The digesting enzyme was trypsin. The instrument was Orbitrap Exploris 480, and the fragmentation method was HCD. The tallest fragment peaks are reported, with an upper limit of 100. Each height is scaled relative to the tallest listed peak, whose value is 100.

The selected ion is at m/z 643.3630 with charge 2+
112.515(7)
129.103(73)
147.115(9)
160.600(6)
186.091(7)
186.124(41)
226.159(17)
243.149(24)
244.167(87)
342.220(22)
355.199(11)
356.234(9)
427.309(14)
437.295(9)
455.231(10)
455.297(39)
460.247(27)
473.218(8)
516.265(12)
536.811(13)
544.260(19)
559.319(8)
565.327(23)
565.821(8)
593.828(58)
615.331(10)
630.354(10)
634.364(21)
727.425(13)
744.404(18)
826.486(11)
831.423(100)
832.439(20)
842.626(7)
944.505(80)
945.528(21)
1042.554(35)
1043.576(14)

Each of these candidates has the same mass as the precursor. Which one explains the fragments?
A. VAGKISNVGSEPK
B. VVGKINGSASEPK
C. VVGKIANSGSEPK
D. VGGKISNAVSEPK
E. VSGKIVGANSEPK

Candidate D.

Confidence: 99%
Peak assignments:
- 147.115: y(1)
- 244.167: y(2)
- 460.247: y(4)
- 559.319: y(5)
- 630.354: y(6)
- 744.404: y(7)
- 831.423: y(8)
- 944.505: y(9)
- 536.811: y(10)²⁺
- 565.327: y(11)²⁺
- 593.828: y(12)²⁺
- 342.220: b(4)
- 455.297: b(5)
- 727.425: b(8)
- 826.486: b(9)
- 1042.554: b(11)
- 226.159: y(2)-H2O
- 355.199: y(3)-H2O
- 437.295: b(5)-H2O
- 129.103: a(2)
- 186.124: a(3)
- 427.309: a(5)
- 634.364: parent-H2O²⁺
- 243.149: internal GGK
- 356.234: internal GGKI